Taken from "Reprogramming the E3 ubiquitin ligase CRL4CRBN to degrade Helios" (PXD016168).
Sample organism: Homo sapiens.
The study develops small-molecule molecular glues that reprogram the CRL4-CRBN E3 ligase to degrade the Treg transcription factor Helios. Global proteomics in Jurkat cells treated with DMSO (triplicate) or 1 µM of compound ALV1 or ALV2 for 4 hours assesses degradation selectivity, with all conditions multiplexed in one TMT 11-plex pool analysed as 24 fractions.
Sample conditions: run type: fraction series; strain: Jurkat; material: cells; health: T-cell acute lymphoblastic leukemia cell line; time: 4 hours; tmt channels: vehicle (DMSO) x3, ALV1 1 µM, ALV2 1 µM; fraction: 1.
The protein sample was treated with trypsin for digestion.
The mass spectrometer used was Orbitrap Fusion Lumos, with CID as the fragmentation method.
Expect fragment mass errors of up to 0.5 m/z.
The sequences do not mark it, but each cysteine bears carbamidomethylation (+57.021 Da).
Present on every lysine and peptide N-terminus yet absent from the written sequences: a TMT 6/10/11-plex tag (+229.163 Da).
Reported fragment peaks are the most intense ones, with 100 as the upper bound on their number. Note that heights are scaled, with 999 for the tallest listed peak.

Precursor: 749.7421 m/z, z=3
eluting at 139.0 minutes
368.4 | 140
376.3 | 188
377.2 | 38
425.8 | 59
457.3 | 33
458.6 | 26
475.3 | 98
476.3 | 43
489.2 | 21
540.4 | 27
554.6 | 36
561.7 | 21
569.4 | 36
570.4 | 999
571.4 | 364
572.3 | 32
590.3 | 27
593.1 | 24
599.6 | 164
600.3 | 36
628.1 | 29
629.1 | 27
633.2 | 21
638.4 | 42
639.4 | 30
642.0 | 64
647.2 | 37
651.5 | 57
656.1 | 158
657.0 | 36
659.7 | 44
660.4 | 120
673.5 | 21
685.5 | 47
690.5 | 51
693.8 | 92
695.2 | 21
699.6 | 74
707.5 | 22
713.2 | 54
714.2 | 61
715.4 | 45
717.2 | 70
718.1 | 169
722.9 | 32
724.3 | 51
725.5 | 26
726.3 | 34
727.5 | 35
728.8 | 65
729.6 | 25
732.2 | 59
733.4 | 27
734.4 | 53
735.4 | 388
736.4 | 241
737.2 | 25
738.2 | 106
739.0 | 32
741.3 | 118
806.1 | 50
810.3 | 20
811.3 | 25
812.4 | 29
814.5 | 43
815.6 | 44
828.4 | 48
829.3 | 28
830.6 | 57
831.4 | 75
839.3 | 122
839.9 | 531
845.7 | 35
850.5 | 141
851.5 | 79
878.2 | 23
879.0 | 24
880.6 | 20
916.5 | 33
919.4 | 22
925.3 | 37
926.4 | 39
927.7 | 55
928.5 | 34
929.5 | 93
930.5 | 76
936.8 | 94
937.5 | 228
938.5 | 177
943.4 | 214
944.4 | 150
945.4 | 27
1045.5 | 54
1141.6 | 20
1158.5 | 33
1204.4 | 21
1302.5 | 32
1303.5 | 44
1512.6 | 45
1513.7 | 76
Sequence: NLIPM(ox)DPNGLSDPYVK - very strong, 99%
PTMs: oxidation on M5
Elemental formula: C95[13C]8H165N21[15N]2O30S
Share of listed intensity explained: 46%
What each peak is:
mz,ion
376.3,y1
475.3,y2
638.4,y3
735.4,y4
368.4,y4++
850.5,y5
937.5,y6
839.3,y13++
457.3,b2
570.4,b3
814.5,b5
929.5,b6
599.6,b9++
656.1,b10++
936.8,b15++
377.2,y1 isotope
476.3,y2 isotope
571.4,b3 isotope
736.4,y4 isotope
851.5,y5 isotope